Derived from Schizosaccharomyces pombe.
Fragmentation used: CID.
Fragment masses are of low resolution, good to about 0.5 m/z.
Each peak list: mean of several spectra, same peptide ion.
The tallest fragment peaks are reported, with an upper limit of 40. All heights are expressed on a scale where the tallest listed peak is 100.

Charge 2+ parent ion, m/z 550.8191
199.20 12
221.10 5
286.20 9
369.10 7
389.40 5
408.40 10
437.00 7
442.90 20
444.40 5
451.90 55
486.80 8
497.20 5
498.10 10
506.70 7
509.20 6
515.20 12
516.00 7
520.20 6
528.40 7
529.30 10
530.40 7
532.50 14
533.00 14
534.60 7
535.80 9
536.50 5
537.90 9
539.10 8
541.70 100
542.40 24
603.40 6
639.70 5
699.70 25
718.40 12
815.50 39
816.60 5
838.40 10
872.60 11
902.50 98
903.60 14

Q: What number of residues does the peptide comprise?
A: 10 residues.

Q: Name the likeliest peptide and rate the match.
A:
#1 VVSPDTLLTR, 0.99

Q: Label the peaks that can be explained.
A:
199.20	b2
286.20	b3
389.40	y3
408.40	y7²⁺
442.90	y8-H2O²⁺
451.90	y8²⁺
541.70	parent-H2O²⁺
603.40	y5
718.40	y6
815.50	y7
816.60	y7 M+1
902.50	y8
903.60	y8 M+1

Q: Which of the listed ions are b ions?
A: b2 and b3.

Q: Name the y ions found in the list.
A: y3, y5, y6, y7 and y8.